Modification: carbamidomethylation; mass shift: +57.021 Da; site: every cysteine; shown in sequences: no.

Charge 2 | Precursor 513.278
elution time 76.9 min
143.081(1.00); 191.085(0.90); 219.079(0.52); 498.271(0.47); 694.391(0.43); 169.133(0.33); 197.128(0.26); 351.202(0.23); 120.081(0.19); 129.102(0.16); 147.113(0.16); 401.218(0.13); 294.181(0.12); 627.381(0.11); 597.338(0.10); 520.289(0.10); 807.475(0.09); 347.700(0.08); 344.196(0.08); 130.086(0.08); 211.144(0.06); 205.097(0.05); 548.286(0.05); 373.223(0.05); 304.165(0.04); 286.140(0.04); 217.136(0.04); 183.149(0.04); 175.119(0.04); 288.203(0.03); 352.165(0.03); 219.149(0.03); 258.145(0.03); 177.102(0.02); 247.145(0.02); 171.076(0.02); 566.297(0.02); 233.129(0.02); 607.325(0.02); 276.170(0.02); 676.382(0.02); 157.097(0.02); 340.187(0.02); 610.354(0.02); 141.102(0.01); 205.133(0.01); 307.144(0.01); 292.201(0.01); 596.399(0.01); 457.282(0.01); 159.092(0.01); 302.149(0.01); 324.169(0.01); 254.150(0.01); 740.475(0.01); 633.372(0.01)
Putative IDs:
1. SMLPVFGFK | very strong, 99%
Elemental formula: C50H76N10O11S | Species: Treponema denticola | Order not shown by the fragments: S1-M2
Peak annotations: 191.085: a2+, 219.079: b2+, 498.271: y4+, 694.391: y6+, 169.133: int PV-CO, 197.128: int PV, 351.202: y3+, 120.081: Imm-F, 129.102: y1-H2O+, 147.113: y1+, 401.218: int PVFG, 294.181: y2+, 597.338: y5+, 807.475: y7+, 347.700: y6++, 344.196: int PVF, 130.086: y1-NH3+, 211.144: int LP, 205.097: int FG, 548.286: int PVFGF, 304.165: a3+, 183.149: int LP-CO, 352.165: int FGF, 219.149: int VF-CO, 177.102: int FG-CO, 247.145: int VF, 276.170: y2-H2O+, 457.282: int LPVF

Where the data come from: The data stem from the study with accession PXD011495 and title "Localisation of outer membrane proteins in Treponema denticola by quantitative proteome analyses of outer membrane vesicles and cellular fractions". The sample was taken from Treponema denticola ATCC 35405. Sample conditions: strain: ATCC 35405. Proteins were cut into peptides with trypsin. Spectra were acquired on Q Exactive.